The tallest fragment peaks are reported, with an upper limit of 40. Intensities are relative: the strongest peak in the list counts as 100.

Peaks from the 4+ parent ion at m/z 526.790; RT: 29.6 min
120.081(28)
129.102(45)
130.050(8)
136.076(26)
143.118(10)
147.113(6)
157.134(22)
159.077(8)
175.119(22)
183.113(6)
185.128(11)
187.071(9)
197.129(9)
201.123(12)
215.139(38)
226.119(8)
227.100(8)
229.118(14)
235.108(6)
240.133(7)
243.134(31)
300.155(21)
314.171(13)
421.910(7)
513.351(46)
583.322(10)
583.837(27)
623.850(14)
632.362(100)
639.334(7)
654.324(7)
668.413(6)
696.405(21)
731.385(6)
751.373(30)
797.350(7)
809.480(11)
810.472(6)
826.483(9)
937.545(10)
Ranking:
* LEAIDAIDPPSRPTDKPLR - 90%
Molecular formula: C92H154N26O30; Matched intensity: 59%; Backbone bonds with an ion: 7 of 18
What each peak is: 157.134 int(AI-CO), 159.077 int(DA-CO), 175.119 y1, 185.128 int(AI), 187.071 int(DA), 201.123 int(ID-CO), 215.139 a2, 229.118 int(ID), 243.134 b2, 300.155 int(AID), 314.171 b3, 421.910 y11 3+, 513.351 y4, 583.837 y10 2+, 623.850 y11-NH3 2+, 632.362 y11 2+, 654.324 int(PSRPTD), 826.483 y7

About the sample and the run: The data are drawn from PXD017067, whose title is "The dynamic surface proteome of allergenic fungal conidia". Sample details: organism: Alternaria alternata; material: resting conidia. Peptides were produced with trypsin as the protease. Source instrument: Q Exactive.